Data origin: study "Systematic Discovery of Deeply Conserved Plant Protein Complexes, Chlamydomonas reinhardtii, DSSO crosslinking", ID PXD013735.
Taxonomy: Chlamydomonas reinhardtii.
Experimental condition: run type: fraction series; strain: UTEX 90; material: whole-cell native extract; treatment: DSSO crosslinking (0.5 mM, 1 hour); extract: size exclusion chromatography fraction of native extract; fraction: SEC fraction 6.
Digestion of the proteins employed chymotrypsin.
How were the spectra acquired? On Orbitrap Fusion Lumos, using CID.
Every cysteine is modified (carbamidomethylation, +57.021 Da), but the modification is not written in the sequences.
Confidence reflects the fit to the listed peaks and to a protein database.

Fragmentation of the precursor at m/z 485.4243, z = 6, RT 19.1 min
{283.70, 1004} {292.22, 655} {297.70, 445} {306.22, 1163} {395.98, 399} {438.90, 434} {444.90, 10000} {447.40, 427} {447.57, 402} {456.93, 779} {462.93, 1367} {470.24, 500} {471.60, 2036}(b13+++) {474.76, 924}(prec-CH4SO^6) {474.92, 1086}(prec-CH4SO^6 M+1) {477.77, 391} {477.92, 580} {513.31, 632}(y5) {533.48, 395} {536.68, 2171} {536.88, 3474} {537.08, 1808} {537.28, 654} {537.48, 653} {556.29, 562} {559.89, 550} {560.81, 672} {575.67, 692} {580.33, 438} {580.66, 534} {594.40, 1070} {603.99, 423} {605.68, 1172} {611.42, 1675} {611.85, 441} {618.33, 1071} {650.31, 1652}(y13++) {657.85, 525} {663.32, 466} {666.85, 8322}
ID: LGKRPTVRGSVM(+15.99)NPVDHPHGGGEGRAPI [55%]
Neutral mass: 2906.502 Da